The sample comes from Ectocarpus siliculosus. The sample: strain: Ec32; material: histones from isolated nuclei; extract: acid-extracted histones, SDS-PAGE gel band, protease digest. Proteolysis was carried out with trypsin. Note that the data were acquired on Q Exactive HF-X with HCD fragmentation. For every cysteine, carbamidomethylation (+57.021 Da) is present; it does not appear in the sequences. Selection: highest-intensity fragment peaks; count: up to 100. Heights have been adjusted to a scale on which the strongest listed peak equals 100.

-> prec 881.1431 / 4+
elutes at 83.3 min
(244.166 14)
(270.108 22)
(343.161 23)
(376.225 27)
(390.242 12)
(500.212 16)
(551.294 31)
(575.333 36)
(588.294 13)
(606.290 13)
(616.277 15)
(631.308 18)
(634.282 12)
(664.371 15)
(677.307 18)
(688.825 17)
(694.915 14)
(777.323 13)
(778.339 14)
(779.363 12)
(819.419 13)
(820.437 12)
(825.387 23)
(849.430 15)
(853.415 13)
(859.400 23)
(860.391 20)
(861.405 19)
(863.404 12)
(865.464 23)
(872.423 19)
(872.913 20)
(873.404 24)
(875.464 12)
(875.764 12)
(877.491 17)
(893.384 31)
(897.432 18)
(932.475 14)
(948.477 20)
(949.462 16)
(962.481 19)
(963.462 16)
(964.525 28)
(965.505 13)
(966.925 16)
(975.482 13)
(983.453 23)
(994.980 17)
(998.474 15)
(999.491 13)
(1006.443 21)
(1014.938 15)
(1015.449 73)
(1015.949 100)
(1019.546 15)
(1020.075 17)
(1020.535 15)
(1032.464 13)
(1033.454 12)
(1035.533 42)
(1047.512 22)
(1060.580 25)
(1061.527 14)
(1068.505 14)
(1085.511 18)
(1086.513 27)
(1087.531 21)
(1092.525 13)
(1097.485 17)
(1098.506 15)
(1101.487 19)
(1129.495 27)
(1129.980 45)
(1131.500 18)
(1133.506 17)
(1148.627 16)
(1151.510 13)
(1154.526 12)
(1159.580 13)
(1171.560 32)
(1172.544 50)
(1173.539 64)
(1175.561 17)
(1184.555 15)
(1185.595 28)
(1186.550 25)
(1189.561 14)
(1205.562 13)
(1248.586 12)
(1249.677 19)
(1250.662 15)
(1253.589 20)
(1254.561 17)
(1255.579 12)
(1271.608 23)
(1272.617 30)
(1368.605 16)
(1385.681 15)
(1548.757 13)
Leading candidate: NVEGSFPGDFTLGGNPFGSSWDAM(+15.99)SEETQASKR
Probability: 0.90
Modifications: oxidation on M24 | Share of listed intensity explained: 24% | Cleavages seen: 12 of 32 | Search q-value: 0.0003
Peak labels: 343.161 = b3 | 390.242 = y3 | 606.290 = a6 | 616.277 = b6-H2O | 634.282 = b6 | 677.307 = y18³⁺ | 819.419 = y7 | 893.384 = y16²⁺ | 948.477 = y8 | 966.925 = y17²⁺ | 983.453 = y18-CH4SO²⁺ | 1006.443 = y18-H2O²⁺ | 1015.449 = y18²⁺ | 1015.949 = y18²⁺ isotope | 1129.495 = y21²⁺ | 1133.506 = b11-H2O | 1151.510 = b11 | 1253.589 = y11 | 1368.605 = y12